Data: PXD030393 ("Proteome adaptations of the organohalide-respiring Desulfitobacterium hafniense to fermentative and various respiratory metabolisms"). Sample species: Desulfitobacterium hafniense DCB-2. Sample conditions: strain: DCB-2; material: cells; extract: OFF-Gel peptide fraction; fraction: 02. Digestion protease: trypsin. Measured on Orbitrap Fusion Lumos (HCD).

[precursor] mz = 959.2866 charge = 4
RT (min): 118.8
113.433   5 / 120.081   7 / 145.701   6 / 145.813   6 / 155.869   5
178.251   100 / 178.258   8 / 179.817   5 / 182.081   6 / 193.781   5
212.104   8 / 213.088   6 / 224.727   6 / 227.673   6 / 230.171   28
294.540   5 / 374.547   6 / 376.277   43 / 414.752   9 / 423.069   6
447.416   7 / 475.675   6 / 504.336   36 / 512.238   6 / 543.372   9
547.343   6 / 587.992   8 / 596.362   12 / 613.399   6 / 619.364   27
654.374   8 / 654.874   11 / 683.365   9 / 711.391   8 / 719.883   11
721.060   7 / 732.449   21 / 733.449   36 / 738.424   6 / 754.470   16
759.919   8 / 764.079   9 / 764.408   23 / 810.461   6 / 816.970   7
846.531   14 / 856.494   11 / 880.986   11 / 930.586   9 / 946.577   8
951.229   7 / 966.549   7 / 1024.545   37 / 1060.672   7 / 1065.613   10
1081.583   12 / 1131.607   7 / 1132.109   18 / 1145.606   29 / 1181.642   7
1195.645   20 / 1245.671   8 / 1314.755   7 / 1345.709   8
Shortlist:
1. [+229.1629]-VRPRPEGATNPNLETGEIEVVAESLTILN[+0.9840]GAK[+229.1629] - 90%
Molecular formula: C161[13C]8H283N43[15N]2O55
Calculated mass: 3833.0940 Da
Error: +6.1 ppm
Explained intensity: 39%
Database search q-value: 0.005
Precursor neutral mass: 3833.117 Da
Residues whose order the peaks leave open: V1-N10, P11-N12, L13-E14, T15-E17, V20-L25, T26-I27, G30-A31
Peak labels: 376.28 y1, 504.34 y3, 619.36 y4, 732.45 y5, 946.58 y7, 654.37 b10++, 759.92 b12++, 880.99 b14++, 1024.55 b17++, 683.37 b17+++, 721.06 b18+++, 1145.61 b19++, 764.08 b19+++, 414.75 y6-NH3++, 230.17 tag ion, 654.87 b10++ M+1, 764.41 b19+++ M+1